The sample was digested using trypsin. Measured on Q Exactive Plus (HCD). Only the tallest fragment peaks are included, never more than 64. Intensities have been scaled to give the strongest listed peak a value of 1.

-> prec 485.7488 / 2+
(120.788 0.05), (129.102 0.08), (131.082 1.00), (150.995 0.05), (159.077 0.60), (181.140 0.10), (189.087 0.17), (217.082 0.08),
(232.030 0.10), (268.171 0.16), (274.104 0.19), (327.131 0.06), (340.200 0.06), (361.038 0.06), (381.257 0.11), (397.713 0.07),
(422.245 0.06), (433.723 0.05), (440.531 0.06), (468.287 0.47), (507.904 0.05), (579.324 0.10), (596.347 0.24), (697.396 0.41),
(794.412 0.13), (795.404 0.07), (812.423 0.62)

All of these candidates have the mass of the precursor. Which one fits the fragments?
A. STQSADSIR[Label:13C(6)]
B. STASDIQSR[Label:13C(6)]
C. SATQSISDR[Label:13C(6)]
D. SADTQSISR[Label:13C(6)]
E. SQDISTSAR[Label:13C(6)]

Option D.

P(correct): 99%
Peak labels: 131.08 (a2) | 812.42 (y7) | 159.08 (b2) | 468.29 (y4) | 697.40 (y6) | 596.35 (y5) | 274.10 (b3) | 189.09 (int(DT-CO)) | 268.17 (y2) | 794.41 (y7-H2O) | 381.26 (y3) | 579.32 (y5-NH3) | 181.14 (y1) | 217.08 (int(DT)) | 397.71 (y7-H2O^2) | 795.40 (y7-NH3) | 340.20 (y6-H2O^2) | 433.72 (y8-NH3^2)